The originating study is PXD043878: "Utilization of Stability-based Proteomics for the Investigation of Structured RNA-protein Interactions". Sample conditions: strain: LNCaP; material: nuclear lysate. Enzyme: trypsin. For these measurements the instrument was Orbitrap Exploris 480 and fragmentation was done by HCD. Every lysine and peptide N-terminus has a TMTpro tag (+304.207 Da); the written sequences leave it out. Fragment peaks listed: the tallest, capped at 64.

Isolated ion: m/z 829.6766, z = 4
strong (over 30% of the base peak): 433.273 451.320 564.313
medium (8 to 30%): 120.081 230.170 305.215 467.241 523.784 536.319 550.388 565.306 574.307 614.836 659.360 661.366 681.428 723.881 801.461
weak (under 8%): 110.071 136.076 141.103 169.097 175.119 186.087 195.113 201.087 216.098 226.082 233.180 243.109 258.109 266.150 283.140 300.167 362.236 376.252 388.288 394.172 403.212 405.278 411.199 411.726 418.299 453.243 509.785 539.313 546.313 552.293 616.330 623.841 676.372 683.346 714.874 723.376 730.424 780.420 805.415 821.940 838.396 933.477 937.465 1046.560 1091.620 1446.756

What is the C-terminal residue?
Lysine, i.e. K.

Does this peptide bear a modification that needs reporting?
None.

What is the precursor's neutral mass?
First m/z − 1.00728, then × 4: 3314.677 Da.

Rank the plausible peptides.
AYHEQLTVAEITNACFEPANQMVK
Reliability: very strong, 99%

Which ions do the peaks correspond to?
110.071 [immonium H], 120.081 [immonium F], 136.076 [immonium Y], 141.103 [int. PA-CO], 169.097 [int. PA], 186.087 [int. NA], 201.087 [int. AE], 216.098 [int. TN], 243.109 [int. NQ], 258.109 [int. EQ], 283.140 [int. PAN], 305.215 [whole tag], 376.252 [b1], 403.212 [b4++], 411.199 [int. PANQ], 451.320 [y1], 467.241 [b5++], 523.784 [b6++], 539.313 [b2], 546.313 [y7++], 550.388 [y2], 565.306 [b7-H2O++], 574.307 [b7++], 614.836 [b8-H2O++], 623.841 [b8++], 659.360 [b9++], 676.372 [b3], 681.428 [y3], 714.874 [b10-H2O++], 723.881 [b10++], 780.420 [b11++], 805.415 [b4], 821.940 [b12-H2O++], 933.477 [b5], 1046.560 [b6], 1091.620 [y7], 1446.756 [b10]